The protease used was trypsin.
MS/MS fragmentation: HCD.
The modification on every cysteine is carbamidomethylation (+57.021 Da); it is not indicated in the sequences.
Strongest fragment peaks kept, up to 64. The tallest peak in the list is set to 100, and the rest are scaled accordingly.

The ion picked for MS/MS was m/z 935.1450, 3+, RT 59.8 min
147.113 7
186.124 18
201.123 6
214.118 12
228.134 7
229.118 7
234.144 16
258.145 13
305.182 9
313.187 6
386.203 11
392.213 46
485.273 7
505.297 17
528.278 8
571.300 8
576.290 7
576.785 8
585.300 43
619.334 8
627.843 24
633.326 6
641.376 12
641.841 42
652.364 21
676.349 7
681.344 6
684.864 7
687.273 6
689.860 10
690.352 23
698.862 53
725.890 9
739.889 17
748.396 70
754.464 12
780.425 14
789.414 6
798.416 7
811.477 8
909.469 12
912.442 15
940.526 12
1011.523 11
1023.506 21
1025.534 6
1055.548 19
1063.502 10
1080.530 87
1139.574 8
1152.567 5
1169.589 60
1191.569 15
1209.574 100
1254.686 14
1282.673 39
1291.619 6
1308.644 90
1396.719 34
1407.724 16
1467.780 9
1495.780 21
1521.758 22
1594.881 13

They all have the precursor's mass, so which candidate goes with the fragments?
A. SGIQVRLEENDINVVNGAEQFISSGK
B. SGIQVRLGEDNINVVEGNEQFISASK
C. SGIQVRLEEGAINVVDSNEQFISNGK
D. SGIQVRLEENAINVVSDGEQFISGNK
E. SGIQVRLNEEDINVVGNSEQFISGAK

Final answer: B, SGIQVRLGEDNINVVEGNEQFISASK. b and y ions that find a matching peak: 7 for A, 29 for B, 6 for C, 7 for D and 7 for E.

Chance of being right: 0.99
Explained peaks: 147.113 -> y1 | 186.124 -> internal-NV-CO | 201.123 -> internal-IS | 214.118 -> internal-NV | 228.134 -> internal-QV | 229.118 -> internal-VE | 234.144 -> y2 | 258.145 -> b3 | 305.182 -> y3 | 313.187 -> internal-NVV | 386.203 -> b4 | 392.213 -> y4 | 485.273 -> b5 | 505.297 -> y5 | 528.278 -> b10^2+ | 576.290 -> b11-H2O^2+ | 576.785 -> b11-NH3^2+ | 585.300 -> b11^2+ | 633.326 -> b12-NH3^2+ | 641.376 -> b6 | 641.841 -> b12^2+ | 652.364 -> y6 | 689.860 -> b13-H2O^2+ | 690.352 -> b13-NH3^2+ | 698.862 -> b13^2+ | 739.889 -> b14-NH3^2+ | 748.396 -> b14^2+ | 780.425 -> y7 | 789.414 -> b15-NH3^2+ | 811.477 -> b8 | 909.469 -> y8 | 940.526 -> b9 | 1023.506 -> y9 | 1055.548 -> b10 | 1063.502 -> y10-NH3 | 1080.530 -> y10 | 1152.567 -> b11-NH3 | 1169.589 -> b11 | 1191.569 -> y11-H2O | 1209.574 -> y11 | 1254.686 -> a12 | 1282.673 -> b12 | 1291.619 -> y12-NH3 | 1308.644 -> y12 | 1396.719 -> b13 | 1495.780 -> b14 | 1521.758 -> y14